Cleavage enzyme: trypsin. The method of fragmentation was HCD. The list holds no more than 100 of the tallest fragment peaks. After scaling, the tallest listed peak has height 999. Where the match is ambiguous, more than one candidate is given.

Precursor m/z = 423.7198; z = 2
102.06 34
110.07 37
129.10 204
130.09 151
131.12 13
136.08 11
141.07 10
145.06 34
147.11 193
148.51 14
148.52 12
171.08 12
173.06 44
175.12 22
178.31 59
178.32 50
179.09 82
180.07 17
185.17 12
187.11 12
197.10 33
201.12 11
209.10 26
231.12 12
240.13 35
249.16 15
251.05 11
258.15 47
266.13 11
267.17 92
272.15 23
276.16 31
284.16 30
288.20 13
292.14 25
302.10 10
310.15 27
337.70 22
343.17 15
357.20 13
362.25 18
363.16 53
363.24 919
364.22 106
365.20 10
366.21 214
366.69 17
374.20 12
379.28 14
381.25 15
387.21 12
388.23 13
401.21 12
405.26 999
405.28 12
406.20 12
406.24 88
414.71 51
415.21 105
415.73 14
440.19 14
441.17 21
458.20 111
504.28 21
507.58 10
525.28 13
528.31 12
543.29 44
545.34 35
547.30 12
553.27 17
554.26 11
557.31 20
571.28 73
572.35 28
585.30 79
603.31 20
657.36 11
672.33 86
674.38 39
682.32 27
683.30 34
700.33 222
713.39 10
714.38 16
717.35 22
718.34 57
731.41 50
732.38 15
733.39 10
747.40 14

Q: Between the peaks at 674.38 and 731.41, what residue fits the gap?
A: A gap of 57.03 fits glycine (G), residue mass 57.02.

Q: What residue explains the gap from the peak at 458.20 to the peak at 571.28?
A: The gap amounts to 113.08; the matching residue is leucine or isoleucine (L/I) at residue mass 113.08.

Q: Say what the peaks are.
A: 147.11 is y_1, 276.16 is y_2, 545.34 is y_4, 674.38 is y_5, 337.70 is y_5^2+, 731.41 is y_6, 366.21 is y_6^2+, 173.06 is b_2, 302.10 is b_3, 458.20 is b_4, 571.28 is b_5, 700.33 is b_6, 129.10 is y_1-18, 130.09 is y_1-17, 258.15 is y_2-18, 528.31 is y_4-17, 657.36 is y_5-17, 713.39 is y_6-18, 714.38 is y_6-17, 357.20 is y_6-18^2+, 440.19 is b_4-18, 441.17 is b_4-17, 553.27 is b_5-18, 554.26 is b_5-17, 682.32 is b_6-18, 683.30 is b_6-17, 145.06 is a_2, 543.29 is a_5, 672.33 is a_6, 414.71 is precursor-18^2+, 415.21 is precursor-17^2+, 343.17 is internal GER, 102.06 is imm E

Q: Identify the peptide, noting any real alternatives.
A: N[Deamidated]GERIEK
Est. probability: 99%

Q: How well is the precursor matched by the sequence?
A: Expected m/z 423.7194; deviation +0.9 ppm.

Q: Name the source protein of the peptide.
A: Beta-2-microglobulin (B2M, P61769), residues 62 to 68.

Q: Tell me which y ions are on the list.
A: y1, y2, y4, y5 and y6.